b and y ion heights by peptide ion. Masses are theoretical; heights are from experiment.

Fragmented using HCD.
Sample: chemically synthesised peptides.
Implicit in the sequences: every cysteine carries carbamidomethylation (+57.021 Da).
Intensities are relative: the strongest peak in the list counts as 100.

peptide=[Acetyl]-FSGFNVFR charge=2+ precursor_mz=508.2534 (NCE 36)
175.119	31	y1
277.118	6	b2
322.187	40	y2
334.140	5	b3
421.256	28	y3
535.299	80	y4
682.367	43	y5
739.389	67	y6
826.421	100	y7

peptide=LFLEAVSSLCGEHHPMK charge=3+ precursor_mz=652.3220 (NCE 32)
147.113	13	y1
261.160	100	b2
278.153	7	y2
374.244	9	b3
375.206	67	y3
418.198	1	y7(2+)
498.213	5	y8(2+)
503.286	3	b4
512.265	19	y4
554.755	7	y9(2+)
598.271	12	y10(2+)
641.787	40	y11(2+)
649.324	13	y5
691.321	26	y12(2+)
726.840	45	y13(2+)
778.366	2	y6
791.361	38	y14(2+)
835.388	21	y7
839.406	4	b15(2+)
847.903	51	y15(2+)
921.437	8	y16(2+)
995.419	34	y8
1108.503	15	y9
1195.535	19	y10
1282.567	40	y11
1381.635	6	y12
1452.672	5	y13

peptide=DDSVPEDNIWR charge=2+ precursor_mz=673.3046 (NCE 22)
175.119	1	y1
231.061	4	b2
318.093	20	b3
361.198	2	y2
417.162	12	b4
465.227	30	y7(2+)
514.762	3	y8(2+)
588.325	1	y4
703.352	1	y5
832.395	1	y6
929.448	100	y7
1028.516	1	y8

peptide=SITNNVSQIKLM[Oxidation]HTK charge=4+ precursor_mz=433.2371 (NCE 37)
147.113	100	y1
201.123	86	b2
248.160	54	y2
302.171	16	b3
385.219	49	y3
387.221	16	y6(2+)
443.763	14	y7(2+)
530.257	49	b5
532.255	35	y4
543.301	89	b10(2+)
551.308	35	y9(2+)
645.339	68	y5
773.434	59	y6
886.518	27	y7
1101.609	8	y9

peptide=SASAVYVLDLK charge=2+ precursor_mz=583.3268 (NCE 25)
147.113	4	y1
159.076	46	b2
246.108	15	b3
260.197	13	y2
317.146	20	b4
375.224	12	y3
416.214	14	b5
425.258	8	y7(2+)
488.308	13	y4
504.292	5	y9(2+)
579.277	3	b6
587.376	23	y5
678.346	2	b7
750.440	100	y6
849.508	51	y7
920.545	23	y8
1007.577	58	y9

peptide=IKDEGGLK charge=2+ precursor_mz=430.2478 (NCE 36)
147.113	33	y1
260.197	11	y2
317.218	6	y3
373.706	15	y7(2+)
374.240	31	y4
503.282	34	y5
600.299	15	b6
618.309	100	y6
746.404	52	y7

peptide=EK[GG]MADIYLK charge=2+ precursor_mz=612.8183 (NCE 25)
147.113	38	y1
260.197	17	y2
372.188	17	b2
423.260	14	y3
503.228	9	b3
536.344	20	y4
548.297	16	y8(2+)
651.371	16	y5
722.408	45	y6
802.376	10	b6
853.449	100	y7
1078.524	12	b8

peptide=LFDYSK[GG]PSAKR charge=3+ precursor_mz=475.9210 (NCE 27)
175.119	5	y1
261.160	12	b2
279.672	3	y5(2+)
303.214	1	y2
374.251	1	y3
376.187	6	b3
400.741	8	y6(2+)
444.257	24	y7(2+)
461.283	3	y4
525.788	35	y8(2+)
558.336	67	y5
583.302	100	y9(2+)
656.836	49	y10(2+)
800.474	5	y6
887.506	11	y7
1050.569	1	y8

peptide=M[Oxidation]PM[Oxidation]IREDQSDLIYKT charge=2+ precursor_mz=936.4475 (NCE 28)
245.095	3	b2
248.160	53	y2
392.131	1	b3
411.224	59	y3
505.215	1	b4
517.226	2	b8(2+)
524.308	11	y4
560.742	2	b9(2+)
618.255	94	b10(2+)
637.392	16	y5
674.797	100	b11(2+)
731.339	35	b12(2+)
752.419	2	y6
790.359	2	b6
812.871	14	b13(2+)
814.403	5	y13(2+)
839.451	1	y7
862.930	3	y14(2+)
876.918	12	b14(2+)
905.386	14	b7
967.509	7	y8
1033.444	3	b8
1120.476	3	b9
1235.503	23	b10
1348.587	24	b11
1367.680	2	y11
1461.671	58	b12
1624.734	18	b13

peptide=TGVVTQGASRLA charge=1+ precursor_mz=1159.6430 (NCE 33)
203.139	3	y2
258.145	18	b3
357.213	14	b4
359.240	11	y3
446.272	12	y4
458.261	10	b5
517.309	8	y5
574.331	24	y6
586.320	20	b6
643.341	16	b7
702.389	17	y7
714.378	24	b8
801.410	9	b9
803.437	10	y8
902.505	5	y9
957.511	100	b10
1070.595	40	b11

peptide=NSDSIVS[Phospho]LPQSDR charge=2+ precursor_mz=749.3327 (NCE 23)
175.119	7	y1
202.082	12	b2
290.146	5	y2
317.109	10	b3
377.178	7	y3
404.141	16	b4
517.225	21	b5
602.289	100	y5
616.294	17	b6
648.795	8	y11(2+)
715.373	10	y6
882.372	63	y7
896.376	7	b8
981.440	44	y8
1094.524	8	y9
1181.556	9	y10
1296.583	9	y11

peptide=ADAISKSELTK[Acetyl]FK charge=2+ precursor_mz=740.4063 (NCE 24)
147.113	10	y1
258.108	35	b3
294.181	13	y2
371.193	12	b4
458.225	9	b5
464.287	3	y3
555.314	24	y9(2+)
565.334	10	y4
586.320	3	b6
593.819	3	b11(2+)
611.856	19	y10(2+)
647.374	100	y11(2+)
678.419	10	y5
704.888	7	y12(2+)
802.394	3	b8
807.461	12	y6
894.493	47	y7
915.478	3	b9
1016.526	2	b10
1022.588	18	y8
1109.620	56	y9
1186.631	10	b11
1222.704	3	y10
1333.700	7	b12

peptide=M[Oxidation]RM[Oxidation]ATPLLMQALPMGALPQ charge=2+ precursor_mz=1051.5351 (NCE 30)
147.076	12	y1
244.129	100	y2
357.213	9	y3
539.266	4	b9(2+)
603.296	8	b10(2+)
623.264	7	b5
638.814	23	b11(2+)
695.356	3	b12(2+)
713.365	13	y7
826.449	2	y8
833.401	3	b7
873.432	2	b16(2+)
946.485	5	b8
1077.525	4	b9
1205.584	2	b10
1276.621	4	b11
1389.705	18	b12
1858.941	3	b17